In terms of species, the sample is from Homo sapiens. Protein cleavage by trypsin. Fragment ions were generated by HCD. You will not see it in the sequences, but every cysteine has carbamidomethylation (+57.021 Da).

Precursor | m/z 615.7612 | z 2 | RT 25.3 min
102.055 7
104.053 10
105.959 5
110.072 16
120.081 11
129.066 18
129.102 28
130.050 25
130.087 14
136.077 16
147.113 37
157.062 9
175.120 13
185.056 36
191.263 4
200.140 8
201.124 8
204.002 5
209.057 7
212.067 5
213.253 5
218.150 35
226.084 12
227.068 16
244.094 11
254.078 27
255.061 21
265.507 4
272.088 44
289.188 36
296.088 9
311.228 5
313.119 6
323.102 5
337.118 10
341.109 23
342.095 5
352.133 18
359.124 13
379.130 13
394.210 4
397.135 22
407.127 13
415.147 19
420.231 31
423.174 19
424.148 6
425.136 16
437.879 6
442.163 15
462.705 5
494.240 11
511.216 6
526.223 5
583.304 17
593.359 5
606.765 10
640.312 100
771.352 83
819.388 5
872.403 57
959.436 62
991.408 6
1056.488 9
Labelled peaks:
y1: 147.11
y2: 218.15
y3: 289.19
y4: 420.23
y6: 640.31
y7: 771.35
y8: 872.40
y9: 959.44
b2: 272.09
b3: 359.12
y1-H2O: 129.10
y1-NH3: 130.09
y2-H2O: 200.14
y2-NH3: 201.12
b2-H2O: 254.08
b2-NH3: 255.06
b3-H2O: 341.11
b3-NH3: 342.10
b4-H2O: 442.16
a1: 130.05
a2: 244.09
p-H2O²⁺: 606.77
internal MGY: 352.13
internal GYMA: 423.17
immonium M: 104.05
immonium Y: 136.08
Candidate sequences:
1. [+42.0106]-DNSTMGYMAAK (confidence 99%)
Modifications: acetylation on the N-terminus
Elemental formula: C50H79N13O19S2
Theoretical neutral mass: 1229.5057 Da
Precursor mass error: +1.8 ppm
Share of listed intensity explained: 67%
Bond coverage: 8 of 10
From protein: Heat shock protein HSP 90-alpha (HSP90AA1, P07900)
Precursor neutral mass: 1229.508 Da